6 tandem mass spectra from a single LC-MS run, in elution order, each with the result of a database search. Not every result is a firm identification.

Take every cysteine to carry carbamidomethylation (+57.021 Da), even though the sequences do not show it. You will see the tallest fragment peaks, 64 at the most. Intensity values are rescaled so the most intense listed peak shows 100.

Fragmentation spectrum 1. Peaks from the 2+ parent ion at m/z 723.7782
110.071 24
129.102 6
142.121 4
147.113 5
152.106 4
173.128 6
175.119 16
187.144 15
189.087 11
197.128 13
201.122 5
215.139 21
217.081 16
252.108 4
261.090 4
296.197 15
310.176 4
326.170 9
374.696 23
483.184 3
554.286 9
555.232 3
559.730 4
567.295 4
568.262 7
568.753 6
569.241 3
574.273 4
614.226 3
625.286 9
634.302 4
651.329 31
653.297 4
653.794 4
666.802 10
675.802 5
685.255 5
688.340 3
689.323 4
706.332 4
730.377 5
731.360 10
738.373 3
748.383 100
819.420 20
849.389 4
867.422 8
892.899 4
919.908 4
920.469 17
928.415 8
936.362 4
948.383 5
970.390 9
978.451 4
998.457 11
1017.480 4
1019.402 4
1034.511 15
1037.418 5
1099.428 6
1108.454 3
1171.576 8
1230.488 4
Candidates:
#1 SEMECQNQ[Deamidated]EYK (moderate)
#2 SEMECQN[Deamidated]QEYK (very weak)
Positional isomers that this scan does not fully resolve.
Marked peaks for the first candidate: [(129.102, "y1-H2O+"), (147.113, "y1+"), (189.087, "a2+"), (217.081, "b2+"), (310.176, "y2+"), (568.262, "y4+"), (970.390, "y7+"), (1099.428, "y8+"), (1230.488, "y9+")]

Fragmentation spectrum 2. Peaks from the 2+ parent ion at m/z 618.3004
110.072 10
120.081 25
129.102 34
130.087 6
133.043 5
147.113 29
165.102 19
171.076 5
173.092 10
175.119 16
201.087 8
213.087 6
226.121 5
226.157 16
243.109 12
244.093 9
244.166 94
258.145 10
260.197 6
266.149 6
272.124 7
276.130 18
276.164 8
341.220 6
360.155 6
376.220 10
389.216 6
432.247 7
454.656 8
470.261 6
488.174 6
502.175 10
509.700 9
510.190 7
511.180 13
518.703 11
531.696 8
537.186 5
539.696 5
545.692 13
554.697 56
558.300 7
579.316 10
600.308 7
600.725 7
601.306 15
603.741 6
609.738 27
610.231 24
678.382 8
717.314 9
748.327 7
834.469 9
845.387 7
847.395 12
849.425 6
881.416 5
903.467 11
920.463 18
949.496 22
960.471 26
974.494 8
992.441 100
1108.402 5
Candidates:
#1 FQLVETHDPK with a sodium ion in place of a proton (+21.982 Da) (unlocalised) (strong)
Protein's organism: Bos taurus
Marked peaks: [(110.072, "imm. H"), (120.081, "imm. F"), (129.102, "y1-H2O+"), (130.087, "y1-NH3+"), (147.113, "y1+"), (226.157, "y2-H2O+"), (244.166, "y2+"), (276.130, "b2+"), (341.220, "internal-QLV"), (389.216, "b3+"), (748.327, "y6+"), (847.395, "y7+"), (960.471, "y8+"), (992.441, "b8+")]

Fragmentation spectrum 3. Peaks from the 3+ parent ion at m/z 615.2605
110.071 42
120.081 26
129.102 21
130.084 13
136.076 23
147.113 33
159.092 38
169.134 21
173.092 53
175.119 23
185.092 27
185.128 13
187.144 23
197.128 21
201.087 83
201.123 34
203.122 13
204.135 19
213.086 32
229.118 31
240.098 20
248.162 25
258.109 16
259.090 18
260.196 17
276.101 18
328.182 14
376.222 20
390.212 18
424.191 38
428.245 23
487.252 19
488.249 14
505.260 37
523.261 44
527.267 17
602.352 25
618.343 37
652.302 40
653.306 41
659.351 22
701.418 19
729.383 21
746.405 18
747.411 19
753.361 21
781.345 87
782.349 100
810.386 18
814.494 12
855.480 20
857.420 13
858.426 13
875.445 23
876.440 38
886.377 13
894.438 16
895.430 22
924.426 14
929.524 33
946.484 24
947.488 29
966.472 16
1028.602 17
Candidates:
#1 PDWGYDGENGPEHWGK (strong)
Precursor error: -0.1 ppm; Matched intensity: 20%; Order taken from the database: P1-D2, W3-E8, P11-E12
Marked peaks: [(110.071, "imm. H"), (129.102, "y1-H2O+"), (130.084, "y1-NH3+"), (136.076, "imm. Y"), (147.113, "y1+"), (159.092, "imm. W"), (185.092, "a2+"), (204.135, "y2+"), (213.086, "b2+"), (390.212, "y3+"), (527.267, "y4+"), (753.361, "y6+"), (810.386, "y7+"), (924.426, "y8+")]

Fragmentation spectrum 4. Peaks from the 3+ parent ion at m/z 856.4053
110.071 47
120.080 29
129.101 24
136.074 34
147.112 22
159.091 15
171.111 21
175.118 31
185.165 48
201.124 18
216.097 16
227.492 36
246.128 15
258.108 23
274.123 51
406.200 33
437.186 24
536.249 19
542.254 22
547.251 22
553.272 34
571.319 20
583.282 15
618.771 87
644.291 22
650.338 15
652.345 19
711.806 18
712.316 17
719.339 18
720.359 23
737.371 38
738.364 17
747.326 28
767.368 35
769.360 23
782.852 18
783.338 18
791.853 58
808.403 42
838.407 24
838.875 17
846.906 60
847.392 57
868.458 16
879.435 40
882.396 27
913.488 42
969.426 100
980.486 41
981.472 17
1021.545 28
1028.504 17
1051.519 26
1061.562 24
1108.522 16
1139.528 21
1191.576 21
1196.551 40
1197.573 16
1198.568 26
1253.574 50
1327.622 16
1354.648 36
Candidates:
#1 N[Deamidated]GVGGGVGGIVGGGSSTGGGLSDDVFGSSR (moderate)
Marked peaks: [(120.080, "imm. F"), (175.118, "y1+"), (216.097, "internal-TGG"), (406.200, "y4+"), (536.249, "y5-NH3+"), (542.254, "b7+"), (553.272, "y5+"), (618.771, "y13-NH3++"), (652.345, "y6+"), (712.316, "y15-H2O++"), (767.368, "y7+"), (868.458, "b11+"), (882.396, "y8+"), (969.426, "y9+"), (1108.522, "b15-H2O+"), (1139.528, "y11+"), (1196.551, "y12+"), (1253.574, "y13+")]

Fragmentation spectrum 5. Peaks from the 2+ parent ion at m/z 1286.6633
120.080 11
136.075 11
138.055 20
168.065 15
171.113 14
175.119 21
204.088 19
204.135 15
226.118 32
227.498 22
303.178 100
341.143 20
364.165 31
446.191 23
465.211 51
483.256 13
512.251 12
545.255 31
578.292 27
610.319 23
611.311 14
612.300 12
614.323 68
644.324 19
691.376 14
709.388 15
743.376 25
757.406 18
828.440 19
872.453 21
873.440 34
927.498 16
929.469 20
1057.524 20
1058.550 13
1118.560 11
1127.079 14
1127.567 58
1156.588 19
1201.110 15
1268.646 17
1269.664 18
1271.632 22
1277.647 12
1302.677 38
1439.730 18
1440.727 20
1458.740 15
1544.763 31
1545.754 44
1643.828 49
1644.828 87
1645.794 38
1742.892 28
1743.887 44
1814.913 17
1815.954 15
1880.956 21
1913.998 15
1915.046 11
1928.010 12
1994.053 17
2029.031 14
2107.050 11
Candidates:
#1 TTNEVVLAVGFHPTDANIIITCGK as its M+2 isotope (strong)
#2 TTNEVVLAVGFHPTDAN[Deamidated]IIITCGK as its M+1 isotope (very weak)
Deamidation and a 13C precursor both add about 1 Da.
Matched intensity: 38%; Protein's organism: Bos taurus; Order taken from the database: T1-E4, G10-F11, P13-I18, G23-K24
Marked peaks for the first candidate: [(120.080, "imm. F"), (204.135, "y2+"), (364.165, "y3+"), (446.191, "b4+"), (465.211, "y4+"), (545.255, "b5+"), (578.292, "y5+"), (612.300, "internal-PTDANI"), (644.324, "b6+"), (691.376, "y6+"), (757.406, "b7+"), (828.440, "b8+"), (927.498, "b9+"), (1268.646, "b12+"), (1302.677, "y12+"), (1439.730, "y13+"), (1440.727, "y13+ M+1"), (1643.828, "y15+"), (1644.828, "y15+ M+1"), (1742.892, "y16+"), (1743.887, "y16+ M+1")]

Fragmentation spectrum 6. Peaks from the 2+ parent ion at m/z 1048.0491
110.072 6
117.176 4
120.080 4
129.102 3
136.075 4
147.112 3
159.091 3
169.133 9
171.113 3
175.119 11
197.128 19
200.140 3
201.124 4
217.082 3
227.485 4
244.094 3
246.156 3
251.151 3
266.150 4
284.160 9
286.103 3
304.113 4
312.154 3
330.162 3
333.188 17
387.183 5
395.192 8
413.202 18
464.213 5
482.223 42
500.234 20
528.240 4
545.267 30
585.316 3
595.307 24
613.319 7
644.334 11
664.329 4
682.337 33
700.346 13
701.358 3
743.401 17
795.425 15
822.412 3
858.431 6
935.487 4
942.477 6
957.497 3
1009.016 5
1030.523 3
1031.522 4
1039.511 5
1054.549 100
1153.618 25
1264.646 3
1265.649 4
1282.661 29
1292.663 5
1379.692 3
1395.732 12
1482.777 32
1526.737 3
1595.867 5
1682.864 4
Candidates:
#1 [Delta:H(2)C(2)]-VASESISLEVPVDVVPDSAR (strong)
Precursor error: -0.4 ppm; Matched intensity: 82%; Protein's organism: Bos taurus; Order taken from the database: V1-A2, P16-D17
Marked peaks: [(169.133, "a2+"), (175.119, "y1+"), (197.128, "b2+"), (201.124, "internal-SI"), (217.082, "internal-SE"), (246.156, "y2+"), (266.150, "b3-H2O+"), (284.160, "b3+"), (286.103, "internal-SES-H2O"), (304.113, "internal-SES"), (312.154, "internal-PVD"), (333.188, "y3+"), (395.192, "b4-H2O+"), (413.202, "b4+"), (482.223, "b5-H2O+"), (500.234, "b5+"), (528.240, "y5-NH3+"), (545.267, "y5+"), (595.307, "b6-H2O+"), (613.319, "b6+"), (644.334, "y6+"), (682.337, "b7-H2O+"), (700.346, "b7+"), (743.401, "y7+"), (795.425, "b8-H2O+"), (858.431, "y8+"), (942.477, "b9+"), (957.497, "y9+"), (1054.549, "y10+"), (1153.618, "y11+"), (1264.646, "y12-H2O+"), (1265.649, "y12-H2O+ M+1"), (1282.661, "y12+"), (1482.777, "y14+"), (1595.867, "y15+")]

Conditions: Taxon: Bos taurus. Experimental condition: strain: Holstein; material: rumen epithelium. The proteins were cleaved with trypsin. Precursors were fragmented using HCD; instrument: Q Exactive HF.